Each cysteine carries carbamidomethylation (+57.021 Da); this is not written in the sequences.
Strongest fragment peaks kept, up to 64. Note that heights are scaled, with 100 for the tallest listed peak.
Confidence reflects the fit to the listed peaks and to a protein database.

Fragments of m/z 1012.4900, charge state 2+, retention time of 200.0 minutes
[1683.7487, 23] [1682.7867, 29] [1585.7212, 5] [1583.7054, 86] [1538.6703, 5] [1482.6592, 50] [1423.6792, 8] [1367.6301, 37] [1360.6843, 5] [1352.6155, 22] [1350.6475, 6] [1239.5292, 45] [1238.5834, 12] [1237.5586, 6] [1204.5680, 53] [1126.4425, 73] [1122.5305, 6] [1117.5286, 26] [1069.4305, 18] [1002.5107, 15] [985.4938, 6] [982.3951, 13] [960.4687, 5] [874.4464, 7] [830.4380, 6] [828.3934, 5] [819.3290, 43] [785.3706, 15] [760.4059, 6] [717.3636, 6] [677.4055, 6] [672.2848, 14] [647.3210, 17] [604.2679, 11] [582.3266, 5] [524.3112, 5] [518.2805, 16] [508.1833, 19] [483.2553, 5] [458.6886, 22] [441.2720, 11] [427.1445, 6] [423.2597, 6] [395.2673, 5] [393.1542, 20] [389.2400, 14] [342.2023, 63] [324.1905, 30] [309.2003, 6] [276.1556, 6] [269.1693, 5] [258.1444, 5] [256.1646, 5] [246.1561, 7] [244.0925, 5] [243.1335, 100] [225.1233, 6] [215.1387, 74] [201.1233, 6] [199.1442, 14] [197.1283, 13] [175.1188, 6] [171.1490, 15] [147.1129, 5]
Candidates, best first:
#1 EIVVTDYSDQNLQ(+0.98)ELEK (prob. 99%)
Molecular formula: C87H138N20O35
Share of listed intensity explained: 60%
Protein match: Nicotinamide N-methyltransferase (NNMT, P40261)
Protein's organism: Homo sapiens
Order taken from the database: E1-I2
Matched peaks:
| m/z | ion |
|---|---|
| 147.1129 | y1 |
| 171.1490 | int(VV-CO) |
| 199.1442 | int(VV) |
| 201.1233 | int(VT) |
| 215.1387 | a2 |
| 225.1233 | b2-H2O |
| 243.1335 | b2 |
| 244.0925 | int(DQ) |
| 258.1444 | y2-H2O |
| 276.1556 | y2 |
| 324.1905 | b3-H2O |
| 342.2023 | b3 |
| 389.2400 | y3 |
| 423.2597 | b4-H2O |
| 441.2720 | b4 |
| 518.2805 | y4 |
| 524.3112 | b5-H2O |
| 647.3210 | y5 |
| 760.4059 | y6 |
| 874.4464 | y7 |
| 985.4938 | y8-NH3 |
| 1002.5107 | y8 |
| 1117.5286 | y9 |
| 1204.5680 | y10 |
| 1367.6301 | y11 |
| 1482.6592 | y12 |
| 1583.7054 | y13 |
| 1682.7867 | y14 |

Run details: The sample was sourced from Homo sapiens. Experimental condition: strain: U2OS; material: whole cell lysate; method: SILAC (light vs heavy arginine), Q Exactive Top10 DDA. Proteolysis: trypsin. Precursor fragmentation: HCD.